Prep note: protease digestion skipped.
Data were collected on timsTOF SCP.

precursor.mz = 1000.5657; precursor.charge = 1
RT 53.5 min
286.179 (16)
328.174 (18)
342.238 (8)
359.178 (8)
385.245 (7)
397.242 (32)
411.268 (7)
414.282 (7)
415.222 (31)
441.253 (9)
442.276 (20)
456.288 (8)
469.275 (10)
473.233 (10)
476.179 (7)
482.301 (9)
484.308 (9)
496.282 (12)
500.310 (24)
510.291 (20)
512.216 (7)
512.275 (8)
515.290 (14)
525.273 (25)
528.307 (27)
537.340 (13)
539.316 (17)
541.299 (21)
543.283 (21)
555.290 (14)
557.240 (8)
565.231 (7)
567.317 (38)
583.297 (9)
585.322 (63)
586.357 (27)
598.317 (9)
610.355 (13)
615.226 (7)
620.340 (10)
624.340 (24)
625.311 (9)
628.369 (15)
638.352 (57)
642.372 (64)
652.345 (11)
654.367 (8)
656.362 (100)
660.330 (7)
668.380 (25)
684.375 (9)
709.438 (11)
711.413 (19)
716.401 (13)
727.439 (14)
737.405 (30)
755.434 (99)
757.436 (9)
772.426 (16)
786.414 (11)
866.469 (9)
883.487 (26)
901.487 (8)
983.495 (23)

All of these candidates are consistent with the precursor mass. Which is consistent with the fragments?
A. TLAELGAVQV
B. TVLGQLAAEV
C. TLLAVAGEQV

A, peptide TLAELGAVQV. Tally of matched b and y ions: 9 for A, 1 for B and 3 for C.

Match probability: 0.99
Fragment ions: 586.357 (y6), 786.414 (y8), 286.179 (b3), 415.222 (b4), 528.307 (b5), 585.322 (b6), 656.362 (b7), 755.434 (b8), 883.487 (b9), 510.291 (b5-H2O), 567.317 (b6-H2O), 638.352 (b7-H2O), 737.405 (b8-H2O), 866.469 (b9-NH3), 500.310 (a5), 628.369 (a7), 727.439 (a8)